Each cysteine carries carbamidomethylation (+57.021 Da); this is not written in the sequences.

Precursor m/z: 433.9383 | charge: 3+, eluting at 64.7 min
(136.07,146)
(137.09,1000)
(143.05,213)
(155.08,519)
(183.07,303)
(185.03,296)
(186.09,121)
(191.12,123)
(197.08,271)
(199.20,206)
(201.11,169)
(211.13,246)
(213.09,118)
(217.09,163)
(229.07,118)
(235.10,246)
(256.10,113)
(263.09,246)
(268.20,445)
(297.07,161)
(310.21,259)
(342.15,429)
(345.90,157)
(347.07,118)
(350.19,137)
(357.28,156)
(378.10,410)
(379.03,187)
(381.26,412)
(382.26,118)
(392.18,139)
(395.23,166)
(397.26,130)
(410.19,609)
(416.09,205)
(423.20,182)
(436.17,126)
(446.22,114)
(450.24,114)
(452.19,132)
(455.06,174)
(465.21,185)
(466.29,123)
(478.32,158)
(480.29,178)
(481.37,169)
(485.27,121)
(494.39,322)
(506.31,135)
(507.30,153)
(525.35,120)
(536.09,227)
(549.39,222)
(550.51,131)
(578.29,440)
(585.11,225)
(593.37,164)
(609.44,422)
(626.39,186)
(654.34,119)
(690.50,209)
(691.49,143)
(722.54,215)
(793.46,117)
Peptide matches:
- CK(+8.01)IPALDLLIK(+8.01) | 99%
Molecular formula: C47[13C]12H106N10[15N]4O15S | Precursor error: -2.8 ppm | Intensity explained: 36% | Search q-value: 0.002 | Order not shown by the fragments: C1-K2
Assignments: 137.09 is y1-H2O, 410.19 is b3, 155.08 is y1, 268.20 is y2, 578.29 is b5, 609.44 is y5, 381.26 is y3, 494.39 is y4, 722.54 is y6, 297.07 is b2, 507.30 is b4, 392.18 is b3-H2O, 397.26 is y7^2, 793.46 is y7

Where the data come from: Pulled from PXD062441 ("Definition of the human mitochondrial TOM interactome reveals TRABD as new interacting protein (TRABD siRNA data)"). The sample originates from Homo sapiens. Sample details: strain: HEK293 Flp-In T-REx; material: whole cell lysate; medium: SILAC DMEM high glucose with 10% dialyzed FBS; time: 72 h after siRNA transfection; silac mix: TRABD siRNA versus non-targeting siRNA. The protease here was trypsin. The instrument in this experiment was Orbitrap Ascend; ions were fragmented by HCD. The fragment scans are low resolution (about ±0.5 m/z).